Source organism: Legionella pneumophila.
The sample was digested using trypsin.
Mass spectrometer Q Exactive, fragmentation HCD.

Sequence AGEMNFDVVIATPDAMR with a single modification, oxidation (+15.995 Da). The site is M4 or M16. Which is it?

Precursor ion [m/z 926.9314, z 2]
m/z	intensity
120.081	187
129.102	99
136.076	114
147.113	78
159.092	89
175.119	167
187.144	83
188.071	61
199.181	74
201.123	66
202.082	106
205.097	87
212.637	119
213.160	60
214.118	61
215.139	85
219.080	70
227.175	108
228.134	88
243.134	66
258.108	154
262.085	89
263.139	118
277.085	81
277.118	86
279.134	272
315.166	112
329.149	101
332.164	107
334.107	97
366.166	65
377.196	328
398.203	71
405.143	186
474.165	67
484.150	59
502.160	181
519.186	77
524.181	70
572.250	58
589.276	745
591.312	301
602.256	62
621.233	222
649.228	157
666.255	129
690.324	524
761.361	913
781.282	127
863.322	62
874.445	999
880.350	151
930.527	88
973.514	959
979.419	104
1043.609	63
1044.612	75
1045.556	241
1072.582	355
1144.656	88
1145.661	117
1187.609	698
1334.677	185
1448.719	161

y7 at 761.361, y8 at 874.445 and y9 at 973.514 can be explained by M4 but not by M16. M4 is the modified position, so the peptide reads AGEM(ox)NFDVVIATPDAMR.

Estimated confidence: 0.99
Fragment annotation:
120.081	Imm-F
175.119	y1
213.160	int(VI)
258.108	b3
262.085	int(M(ox)N)
277.085	int(EM(ox))
334.107	int(GEM(ox))
377.196	y3
405.143	b4
502.160	b5-NH3
519.186	b5
524.181	int(M(ox)NFD)
572.250	y5-NH3
589.276	y5
602.256	b6-CH4SO
649.228	b6-NH3
666.255	b6
690.324	y6
761.361	y7
781.282	b7
863.322	b8-NH3
874.445	y8
880.350	b8
973.514	y9
979.419	b9
1072.582	y10
1187.609	y11
1334.677	y12
1448.719	y13